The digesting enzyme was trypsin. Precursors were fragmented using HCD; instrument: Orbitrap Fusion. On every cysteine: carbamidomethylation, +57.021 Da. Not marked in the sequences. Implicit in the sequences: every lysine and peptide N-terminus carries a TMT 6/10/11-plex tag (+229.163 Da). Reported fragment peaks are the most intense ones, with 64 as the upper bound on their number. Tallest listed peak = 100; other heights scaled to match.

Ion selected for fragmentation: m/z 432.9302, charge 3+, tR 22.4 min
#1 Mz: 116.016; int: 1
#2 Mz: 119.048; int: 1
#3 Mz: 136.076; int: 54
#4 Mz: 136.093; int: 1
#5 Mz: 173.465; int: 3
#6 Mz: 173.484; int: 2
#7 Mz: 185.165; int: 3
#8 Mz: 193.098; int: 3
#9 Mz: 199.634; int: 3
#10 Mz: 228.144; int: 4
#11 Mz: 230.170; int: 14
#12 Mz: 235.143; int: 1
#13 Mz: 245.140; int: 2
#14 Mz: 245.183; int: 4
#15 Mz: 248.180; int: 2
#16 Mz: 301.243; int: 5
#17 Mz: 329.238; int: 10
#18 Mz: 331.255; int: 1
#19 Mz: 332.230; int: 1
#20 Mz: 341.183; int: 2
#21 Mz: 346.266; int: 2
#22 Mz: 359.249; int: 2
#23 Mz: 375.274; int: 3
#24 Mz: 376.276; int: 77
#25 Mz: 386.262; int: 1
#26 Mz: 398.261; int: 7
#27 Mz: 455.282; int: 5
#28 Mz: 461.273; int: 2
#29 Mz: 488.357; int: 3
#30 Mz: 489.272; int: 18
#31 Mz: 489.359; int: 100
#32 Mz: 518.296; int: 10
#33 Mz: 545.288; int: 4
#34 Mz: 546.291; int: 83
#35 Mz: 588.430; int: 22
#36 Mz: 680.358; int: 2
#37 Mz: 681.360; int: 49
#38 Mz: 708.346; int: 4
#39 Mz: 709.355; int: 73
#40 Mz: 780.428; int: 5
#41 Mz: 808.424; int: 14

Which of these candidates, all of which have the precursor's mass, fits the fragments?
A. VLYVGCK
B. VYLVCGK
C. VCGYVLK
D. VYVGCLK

Answer: C

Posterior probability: 99%
Annotation:
Y immonium	136.076
tag ion	230.170
y2^2	245.183
a1	301.243
b1	329.238
y1-NH3	359.249
y1	376.276
a2	461.273
b2	489.272
y2	489.359
a3	518.296
b3	546.291
y3	588.430
a4	681.360
b4	709.355
a5	780.428
b5	808.424